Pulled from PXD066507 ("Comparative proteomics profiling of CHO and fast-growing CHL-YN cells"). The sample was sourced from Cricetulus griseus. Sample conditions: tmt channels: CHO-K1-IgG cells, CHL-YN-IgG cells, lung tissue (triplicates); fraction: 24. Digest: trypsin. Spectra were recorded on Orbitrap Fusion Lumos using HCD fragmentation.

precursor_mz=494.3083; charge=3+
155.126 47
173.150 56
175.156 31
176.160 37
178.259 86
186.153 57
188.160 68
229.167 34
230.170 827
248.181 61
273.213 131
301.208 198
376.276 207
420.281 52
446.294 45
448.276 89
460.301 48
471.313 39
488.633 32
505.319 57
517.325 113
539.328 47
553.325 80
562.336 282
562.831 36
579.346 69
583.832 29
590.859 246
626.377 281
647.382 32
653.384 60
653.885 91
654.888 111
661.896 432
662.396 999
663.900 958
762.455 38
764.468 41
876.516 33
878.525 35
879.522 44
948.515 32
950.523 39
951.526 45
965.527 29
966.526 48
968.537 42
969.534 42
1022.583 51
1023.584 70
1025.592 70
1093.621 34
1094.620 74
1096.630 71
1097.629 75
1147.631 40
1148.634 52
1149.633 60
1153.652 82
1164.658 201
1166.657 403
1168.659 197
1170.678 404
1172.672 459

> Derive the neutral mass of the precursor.
1479.903 Da = 3 × (m/z − 1.00728).

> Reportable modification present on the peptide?
Yes. To report: a TMT 6/10/11-plex tag on the N-terminus, a TMT 6/10/11-plex tag on K4 and a TMT 6/10/11-plex tag on K7.

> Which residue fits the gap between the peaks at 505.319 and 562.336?
The spacing comes out at 57.017. That corresponds to glycine (G), residue mass 57.021.

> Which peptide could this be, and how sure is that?
[TMT6plex]-AFNK[TMT6plex]GEK[TMT6plex]
Estimated confidence: confident, 99%
Also possible: none found

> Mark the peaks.
tag ion: 230.170
a1: 273.213
b1: 301.208
y1: 376.276
a2: 420.281
b2: 448.276
precursor-NH3+++: 488.633
y2: 505.319
y5++: 517.325
b6++: 553.325
y3: 562.336
y6++: 590.859